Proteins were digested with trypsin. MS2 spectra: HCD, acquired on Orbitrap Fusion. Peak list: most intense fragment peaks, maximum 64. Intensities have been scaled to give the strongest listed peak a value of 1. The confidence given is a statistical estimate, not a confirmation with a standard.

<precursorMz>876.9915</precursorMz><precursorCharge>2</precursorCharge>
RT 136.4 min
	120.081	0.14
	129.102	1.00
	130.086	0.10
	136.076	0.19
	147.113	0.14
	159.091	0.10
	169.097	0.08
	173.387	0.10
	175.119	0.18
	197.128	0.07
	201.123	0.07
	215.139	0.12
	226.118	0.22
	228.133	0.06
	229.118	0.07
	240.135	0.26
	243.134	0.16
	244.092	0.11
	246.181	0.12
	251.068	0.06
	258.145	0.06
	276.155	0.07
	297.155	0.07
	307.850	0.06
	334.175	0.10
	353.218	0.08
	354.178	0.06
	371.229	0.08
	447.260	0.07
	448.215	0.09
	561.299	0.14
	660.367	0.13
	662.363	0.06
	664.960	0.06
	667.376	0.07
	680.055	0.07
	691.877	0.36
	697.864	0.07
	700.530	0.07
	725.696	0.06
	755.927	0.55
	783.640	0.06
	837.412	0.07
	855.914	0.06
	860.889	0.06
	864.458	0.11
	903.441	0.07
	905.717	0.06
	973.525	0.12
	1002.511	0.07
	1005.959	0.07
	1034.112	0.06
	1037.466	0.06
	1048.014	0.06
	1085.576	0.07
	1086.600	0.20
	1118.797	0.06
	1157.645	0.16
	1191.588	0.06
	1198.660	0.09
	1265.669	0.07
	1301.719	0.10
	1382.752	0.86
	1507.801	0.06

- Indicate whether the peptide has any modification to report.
  No.

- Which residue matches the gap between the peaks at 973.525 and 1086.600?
  The distance between the peaks is 113.075, which fits the residue mass of leucine or isoleucine (L/I), 113.084.

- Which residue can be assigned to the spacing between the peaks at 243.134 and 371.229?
  Gap: 128.095 | Match: lysine (K) | Residue mass: 128.095

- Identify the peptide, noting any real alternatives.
  IEKPQALENLEEIVK (near certain, 99%)

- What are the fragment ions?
  129.102 is y1-H2O | 130.086 is y1-NH3 | 147.113 is y1 | 215.139 is a2 | 243.134 is b2 | 246.181 is y2 | 297.155 is int. PQA | 353.218 is b3-H2O | 371.229 is b3 | 667.376 is b6 | 691.877 is y12²⁺ | 697.864 is b12²⁺ | 755.927 is y13²⁺ | 973.525 is y8 | 1086.600 is y9 | 1157.645 is y10 | 1265.669 is b11 | 1382.752 is y12 | 1507.801 is b13

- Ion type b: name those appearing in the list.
  b2, b3, b6, b11, b12 and b13.

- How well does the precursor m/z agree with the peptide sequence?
  m/z calculated: 876.9907. Resulting error: +0.9 ppm.